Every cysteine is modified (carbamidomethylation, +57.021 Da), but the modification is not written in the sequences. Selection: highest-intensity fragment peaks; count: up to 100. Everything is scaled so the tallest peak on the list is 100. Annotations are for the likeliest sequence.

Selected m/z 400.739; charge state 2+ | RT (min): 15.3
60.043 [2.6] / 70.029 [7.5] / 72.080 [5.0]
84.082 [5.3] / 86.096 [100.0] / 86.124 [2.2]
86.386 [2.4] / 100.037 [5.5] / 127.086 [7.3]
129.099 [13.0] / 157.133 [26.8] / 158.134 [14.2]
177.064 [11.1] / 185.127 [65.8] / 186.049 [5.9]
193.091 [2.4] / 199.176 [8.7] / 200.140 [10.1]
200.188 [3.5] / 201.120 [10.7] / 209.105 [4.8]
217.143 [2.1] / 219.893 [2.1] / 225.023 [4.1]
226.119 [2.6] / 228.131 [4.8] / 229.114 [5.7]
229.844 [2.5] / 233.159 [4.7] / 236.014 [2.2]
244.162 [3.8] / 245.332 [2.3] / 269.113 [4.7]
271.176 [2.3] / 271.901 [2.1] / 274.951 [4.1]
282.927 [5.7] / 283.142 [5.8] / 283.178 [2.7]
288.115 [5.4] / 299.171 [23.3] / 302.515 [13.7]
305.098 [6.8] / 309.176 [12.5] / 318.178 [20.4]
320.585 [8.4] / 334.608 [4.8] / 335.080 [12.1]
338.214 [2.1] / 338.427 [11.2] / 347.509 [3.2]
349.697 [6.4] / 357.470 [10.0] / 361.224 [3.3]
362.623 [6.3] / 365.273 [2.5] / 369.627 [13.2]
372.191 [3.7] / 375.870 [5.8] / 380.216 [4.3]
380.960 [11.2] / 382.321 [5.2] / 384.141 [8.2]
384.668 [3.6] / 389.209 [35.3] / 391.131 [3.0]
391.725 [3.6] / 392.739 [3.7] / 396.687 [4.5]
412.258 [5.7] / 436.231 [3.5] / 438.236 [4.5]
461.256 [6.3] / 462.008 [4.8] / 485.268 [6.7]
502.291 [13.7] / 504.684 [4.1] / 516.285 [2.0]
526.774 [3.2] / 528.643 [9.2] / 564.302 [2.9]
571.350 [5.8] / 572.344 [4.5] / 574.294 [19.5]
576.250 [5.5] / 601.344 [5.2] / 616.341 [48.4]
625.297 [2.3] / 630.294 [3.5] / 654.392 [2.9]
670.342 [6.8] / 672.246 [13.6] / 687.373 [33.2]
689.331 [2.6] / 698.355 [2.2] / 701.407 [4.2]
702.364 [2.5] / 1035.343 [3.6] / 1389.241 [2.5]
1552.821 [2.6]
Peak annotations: {"y3": 318.178, "y4": 389.209, "y5": 502.291, "y6": 616.341, "b2": 185.127, "b3": 299.171, "b4": 412.258, "y4-NH3": 372.191, "y5-NH3": 485.268, "a2": 157.133, "a3": 271.176, "parent-H2O²⁺": 391.725, "K-NH3 immonium": 84.082, "L/I immonium": 86.096}
Peptide: AINIANGK, strong, 85% or none of these, very weak, 15%
Modified residues: none
Chemical formula: C34H61N11O11
Theoretical neutral mass: 799.4552 Da
Cleavages seen: 4 of 7
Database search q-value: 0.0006
Residues the ladder does not order: A1-I2, N6-K8

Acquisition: The sample comes from Morus alba. Proteins were proteolysed with trypsin. Peptides were fragmented with CID and the spectra were recorded on 6550 iFunnel Q-TOF LC/MS.